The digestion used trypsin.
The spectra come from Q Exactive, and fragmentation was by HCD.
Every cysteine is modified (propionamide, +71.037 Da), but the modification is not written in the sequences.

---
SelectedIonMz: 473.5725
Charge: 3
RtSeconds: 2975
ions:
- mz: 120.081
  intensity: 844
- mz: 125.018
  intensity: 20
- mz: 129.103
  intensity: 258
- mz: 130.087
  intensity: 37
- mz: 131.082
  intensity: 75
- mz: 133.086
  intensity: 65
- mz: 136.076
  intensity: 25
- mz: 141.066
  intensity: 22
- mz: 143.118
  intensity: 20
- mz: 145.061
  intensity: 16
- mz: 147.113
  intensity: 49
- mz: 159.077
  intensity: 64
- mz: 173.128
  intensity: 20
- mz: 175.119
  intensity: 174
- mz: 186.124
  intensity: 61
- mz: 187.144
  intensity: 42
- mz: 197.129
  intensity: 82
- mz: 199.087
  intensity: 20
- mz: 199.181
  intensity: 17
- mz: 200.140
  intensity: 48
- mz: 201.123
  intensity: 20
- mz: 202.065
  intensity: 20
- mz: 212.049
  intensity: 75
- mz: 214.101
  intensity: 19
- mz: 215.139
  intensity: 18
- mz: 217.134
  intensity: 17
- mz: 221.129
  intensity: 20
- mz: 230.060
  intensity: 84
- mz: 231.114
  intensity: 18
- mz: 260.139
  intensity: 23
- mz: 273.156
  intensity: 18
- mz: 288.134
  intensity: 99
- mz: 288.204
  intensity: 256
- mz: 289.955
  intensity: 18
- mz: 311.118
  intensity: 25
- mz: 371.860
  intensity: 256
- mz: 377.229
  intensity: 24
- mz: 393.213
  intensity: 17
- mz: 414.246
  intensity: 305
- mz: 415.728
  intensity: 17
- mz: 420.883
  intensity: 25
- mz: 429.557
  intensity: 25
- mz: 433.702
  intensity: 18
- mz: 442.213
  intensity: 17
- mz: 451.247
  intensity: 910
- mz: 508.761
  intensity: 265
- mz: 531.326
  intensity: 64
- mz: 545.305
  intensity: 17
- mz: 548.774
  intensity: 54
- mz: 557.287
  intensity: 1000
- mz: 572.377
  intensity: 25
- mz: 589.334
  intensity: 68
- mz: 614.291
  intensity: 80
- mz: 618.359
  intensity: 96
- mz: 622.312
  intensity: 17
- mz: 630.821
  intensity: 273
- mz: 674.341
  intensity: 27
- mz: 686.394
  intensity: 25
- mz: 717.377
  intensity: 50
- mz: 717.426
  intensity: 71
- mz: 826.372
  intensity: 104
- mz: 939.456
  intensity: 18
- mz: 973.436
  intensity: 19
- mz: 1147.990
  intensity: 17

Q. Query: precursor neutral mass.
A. Subtract 1.00728 from the m/z and multiply the result by 3: 1417.696 Da.

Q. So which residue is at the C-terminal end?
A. R, that is, arginine.

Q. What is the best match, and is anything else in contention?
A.
1) GTFPDAREQEIR, probability 99%

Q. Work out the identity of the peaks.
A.
* 120.081 = immonium F
* 131.082 = a2
* 141.066 = b2-H2O
* 159.077 = b2
* 175.119 = y1
* 273.156 = y4(2+)
* 288.134 = b3-H2O
* 288.204 = y2
* 371.860 = y9(3+)
* 415.728 = y6(2+)
* 420.883 = y10(3+)
* 451.247 = y7(2+)
* 508.761 = y8(2+)
* 545.305 = y4
* 548.774 = y9-NH3(2+)
* 557.287 = y9(2+)
* 614.291 = b11-NH3(2+)
* 622.312 = y10-NH3(2+)
* 630.821 = y10(2+)
* 674.341 = y5